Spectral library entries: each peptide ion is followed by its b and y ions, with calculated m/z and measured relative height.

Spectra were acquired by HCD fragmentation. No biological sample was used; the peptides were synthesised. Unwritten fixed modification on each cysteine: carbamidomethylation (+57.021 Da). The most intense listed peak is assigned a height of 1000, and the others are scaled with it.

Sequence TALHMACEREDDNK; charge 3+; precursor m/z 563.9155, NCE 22
147.113 : 36 = y1
173.092 : 126 = b2
261.156 : 449 = y2
286.176 : 47 = b3
376.183 : 36 = y3
388.680 : 12 = y6^2
423.235 : 79 = b4
491.210 : 8 = y4
533.217 : 20 = y8^2
535.747 : 11 = b9^2
554.276 : 50 = b5
568.735 : 108 = y9^2
600.268 : 15 = b10^2
634.256 : 251 = y10^2
657.782 : 99 = b11^2
702.785 : 394 = y11^2
715.295 : 1000 = b12^2
759.327 : 209 = y12^2
772.317 : 92 = b13^2
794.846 : 12 = y13^2

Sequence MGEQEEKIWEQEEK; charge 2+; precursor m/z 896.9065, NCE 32
147.113 : 287 = y1
189.069 : 254 = b2
276.155 : 386 = y2
318.112 : 328 = b3
405.198 : 235 = y3
446.170 : 232 = b4
533.257 : 350 = y4
545.282 : 18 = y8^2
575.213 : 222 = b5
609.804 : 16 = y9^2
630.782 : 39 = b10^2
662.299 : 464 = y5
694.811 : 37 = b11^2
704.256 : 198 = b6
738.354 : 172 = y11^2
759.332 : 45 = b12^2
802.876 : 157 = y12^2
831.386 : 395 = y13^2
832.351 : 195 = b7
848.378 : 1000 = y6
945.435 : 538 = b8
961.463 : 594 = y7
1089.557 : 379 = y8
1131.514 : 167 = b9
1218.600 : 353 = y9
1260.557 : 148 = b10
1347.643 : 282 = y10
1388.615 : 44 = b11
1475.701 : 51 = y11
1517.658 : 67 = b12
1646.700 : 37 = b13
1661.765 : 25 = y13

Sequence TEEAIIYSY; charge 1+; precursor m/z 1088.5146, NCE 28
182.081 : 11 = y1
231.098 : 167 = b2
269.113 : 72 = y2
360.140 : 251 = b3
431.177 : 1000 = b4
432.177 : 61 = y3
544.261 : 829 = b5
545.261 : 28 = y4
657.345 : 199 = b6
658.345 : 10 = y5
729.382 : 3 = y6
820.409 : 42 = b7
907.441 : 16 = b8

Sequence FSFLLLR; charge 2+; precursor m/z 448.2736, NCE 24
175.119 : 70 = y1
235.108 : 362 = b2
257.689 : 6 = y4^2
288.203 : 111 = y2
331.223 : 99 = y5^2
374.739 : 8 = y6^2
382.176 : 68 = b3
401.287 : 378 = y3
495.260 : 23 = b4
514.371 : 480 = y4
608.344 : 10 = b5
661.440 : 1000 = y5
748.472 : 635 = y6

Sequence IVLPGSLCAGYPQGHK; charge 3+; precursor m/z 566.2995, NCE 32
147.113 : 67 = y1
213.160 : 794 = b2
283.656 : 71 = y5^2
326.244 : 63 = b3
341.193 : 74 = y3
509.232 : 69 = y9^2
566.305 : 979 = y5
609.290 : 58 = y11^2
637.801 : 49 = y12^2
686.327 : 1000 = y13^2
729.368 : 88 = y6
742.869 : 310 = y14^2
786.389 : 247 = y7
857.426 : 225 = y8
1017.457 : 264 = y9
1130.541 : 50 = y10
1274.595 : 49 = y12

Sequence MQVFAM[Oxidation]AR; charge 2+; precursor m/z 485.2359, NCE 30
175.119 : 64 = y1
246.156 : 40 = y2
260.106 : 1000 = b2
306.152 : 71 = y5^2
359.175 : 139 = b3
393.191 : 61 = y3
464.229 : 240 = y4
611.297 : 726 = y5
710.365 : 917 = y6
838.424 : 110 = y7

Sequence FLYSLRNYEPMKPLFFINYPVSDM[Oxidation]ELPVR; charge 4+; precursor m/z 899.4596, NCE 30
175.119 : 239 = y1
261.160 : 324 = b2
371.240 : 655 = y3
481.734 : 49 = y8^2
484.324 : 288 = y4
579.795 : 598 = y10^2
593.798 : 72 = b9^2
613.367 : 198 = y5
642.325 : 42 = b10^2
661.326 : 104 = y11^2
760.402 : 177 = y6
771.892 : 32 = b12^2
780.440 : 55 = b6
813.085 : 46 = b19^3
820.419 : 81 = b13^2
848.424 : 33 = y14^2
875.429 : 182 = y7
876.961 : 53 = b14^2
878.459 : 107 = b21^3
894.483 : 149 = b7
950.495 : 119 = b15^2
962.461 : 627 = y8
978.500 : 46 = y16^2
1024.029 : 176 = b16^2
1057.547 : 204 = b8
1061.530 : 243 = y9
1075.533 : 37 = b26^3
1137.593 : 348 = b18^2
1158.582 : 889 = y10
1186.589 : 1000 = b9
1219.124 : 77 = b19^2
1267.651 : 51 = b20^2
1283.642 : 68 = b10
1321.646 : 50 = y11
1414.682 : 241 = b11
1542.777 : 122 = b12
1542.788 : 122 = y25^2

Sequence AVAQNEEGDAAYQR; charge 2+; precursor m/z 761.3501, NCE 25
171.113 : 459 = b2
175.119 : 208 = y1
242.150 : 219 = b3
303.178 : 317 = y2
370.208 : 213 = b4
466.241 : 537 = y3
484.251 : 133 = b5
537.278 : 382 = y4
576.749 : 133 = y10^2
608.315 : 402 = y5
613.294 : 180 = b6
640.779 : 434 = y11^2
676.297 : 799 = y12^2
723.342 : 234 = y6
725.831 : 88 = y13^2
742.337 : 109 = b7
780.363 : 964 = y7
909.406 : 1000 = y8
914.385 : 80 = b9
985.422 : 41 = b10
1038.449 : 481 = y9
1056.459 : 79 = b11
1152.492 : 978 = y10
1280.550 : 172 = y11
1351.587 : 236 = y12

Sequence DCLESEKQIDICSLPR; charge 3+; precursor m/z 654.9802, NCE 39
175.119 : 255 = y1
272.172 : 512 = y2
276.065 : 1000 = b2
316.663 : 34 = y5^2
385.256 : 168 = y3
389.149 : 185 = b3
472.288 : 560 = y4
518.192 : 82 = b4
551.290 : 21 = y9^2
605.224 : 28 = b5
632.318 : 983 = y5
723.375 : 21 = y12^2
734.266 : 27 = b6
745.403 : 761 = y6
787.896 : 13 = y13^2
844.438 : 32 = y14^2
860.429 : 803 = y7
973.514 : 525 = y8
990.420 : 134 = b8
1101.572 : 414 = y9
1218.531 : 50 = b10
1229.667 : 76 = y10
1358.710 : 15 = y11
1445.742 : 21 = y12

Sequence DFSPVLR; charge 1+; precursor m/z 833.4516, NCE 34
175.119 : 534 = y1
263.103 : 77 = b2
288.203 : 60 = y2
350.135 : 115 = b3
387.271 : 10 = y3
447.187 : 102 = b4
484.324 : 149 = y4
546.256 : 109 = b5
571.356 : 58 = y5
659.340 : 22 = b6
718.425 : 1000 = y6

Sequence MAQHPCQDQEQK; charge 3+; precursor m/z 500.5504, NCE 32
147.113 : 169 = y1
203.085 : 130 = b2
275.171 : 143 = y2
331.143 : 44 = b3
468.198 : 97 = y7^2
468.202 : 97 = b4
516.724 : 476 = y8^2
532.273 : 100 = y4
585.254 : 418 = y9^2
647.299 : 129 = y5
649.283 : 63 = y10^2
684.802 : 1000 = y11^2
775.358 : 70 = y6
935.389 : 186 = y7
1032.442 : 998 = y8
1169.500 : 74 = y9